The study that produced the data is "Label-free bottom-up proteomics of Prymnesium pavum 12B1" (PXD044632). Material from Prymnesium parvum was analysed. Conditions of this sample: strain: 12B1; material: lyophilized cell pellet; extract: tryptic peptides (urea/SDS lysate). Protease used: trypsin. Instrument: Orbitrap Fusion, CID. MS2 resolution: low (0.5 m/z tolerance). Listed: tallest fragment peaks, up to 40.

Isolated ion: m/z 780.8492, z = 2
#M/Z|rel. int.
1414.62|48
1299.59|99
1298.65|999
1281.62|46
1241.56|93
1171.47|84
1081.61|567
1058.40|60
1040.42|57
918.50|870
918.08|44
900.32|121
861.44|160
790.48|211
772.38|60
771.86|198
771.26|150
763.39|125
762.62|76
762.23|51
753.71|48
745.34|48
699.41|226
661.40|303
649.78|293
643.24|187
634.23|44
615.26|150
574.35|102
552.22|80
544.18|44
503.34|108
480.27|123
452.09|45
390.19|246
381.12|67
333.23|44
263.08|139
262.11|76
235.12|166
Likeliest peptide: YVGC(+57.02)YGAESALGADK, confident
Calculated monoisotopic mass: 1559.6926 Da
Error: -5.6 ppm
Bonds covered: 14 of 14
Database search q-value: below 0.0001
Source protein: dolichyl-diphosphooligosaccharide--protein glycotransferase (AB1Y20_002495, A0AB34JBU5)
Species: Prymnesium parvum
Residues whose order the peaks leave open: none
Annotation:
a2: 235.12
y2: 262.11
b2: 263.08
y3: 333.23
y4: 390.19
a4: 452.09
b4: 480.27
y5: 503.34
y6: 574.35
a5: 615.26
b5: 643.24
y13^2: 649.78
y7: 661.40
y14^2: 699.41
b7: 771.26
precursor-H2O^2: 771.86
y8: 790.48
y9: 861.44
b8: 900.32
y10: 918.50
b10-H2O: 1040.42
b10: 1058.40
y11: 1081.61
b11: 1171.47
y12: 1241.56
y13: 1298.65
b13: 1299.59
b14: 1414.62